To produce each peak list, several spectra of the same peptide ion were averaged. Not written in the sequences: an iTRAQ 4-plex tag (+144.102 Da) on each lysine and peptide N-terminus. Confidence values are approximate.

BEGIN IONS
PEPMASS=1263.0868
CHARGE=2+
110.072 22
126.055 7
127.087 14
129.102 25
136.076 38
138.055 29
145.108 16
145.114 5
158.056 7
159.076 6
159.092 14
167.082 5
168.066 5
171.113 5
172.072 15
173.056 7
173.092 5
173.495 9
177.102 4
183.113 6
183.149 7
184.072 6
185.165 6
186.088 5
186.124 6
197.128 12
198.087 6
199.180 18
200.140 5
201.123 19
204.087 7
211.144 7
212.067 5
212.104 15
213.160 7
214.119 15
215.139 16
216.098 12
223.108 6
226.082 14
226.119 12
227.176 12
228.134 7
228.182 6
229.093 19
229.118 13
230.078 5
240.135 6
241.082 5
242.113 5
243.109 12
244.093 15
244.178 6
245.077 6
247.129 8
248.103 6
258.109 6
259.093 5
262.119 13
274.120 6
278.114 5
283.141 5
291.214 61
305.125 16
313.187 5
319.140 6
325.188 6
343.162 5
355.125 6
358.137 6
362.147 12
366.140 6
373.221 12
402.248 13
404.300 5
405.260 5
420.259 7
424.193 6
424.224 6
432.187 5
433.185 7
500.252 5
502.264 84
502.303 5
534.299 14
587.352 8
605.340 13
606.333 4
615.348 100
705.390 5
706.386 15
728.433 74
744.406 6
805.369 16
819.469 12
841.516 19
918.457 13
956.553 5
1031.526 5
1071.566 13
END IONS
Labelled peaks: 615.348 is b4, 502.264 is b3, 728.433 is b5, 841.516 is b6, 145.108 is cleaved tag, 1071.566 is b8, 229.118 is y2-H2O, 373.221 is b2, 247.129 is y2, 587.352 is a4, 358.137 is int DNQ, 244.178 is b1, 956.553 is b7, 313.187 is int NVV
Ranking:
- VEEIIIDDEES[Phospho]DNQNVVLID, probable
Modifications: phosphorylation on S11 | Theoretical neutral mass: 2524.1591 Da | Order not fixed by the main ion series: E9-L18, I19-D20

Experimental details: Derived from Plasmodium falciparum. Fragmented using HCD.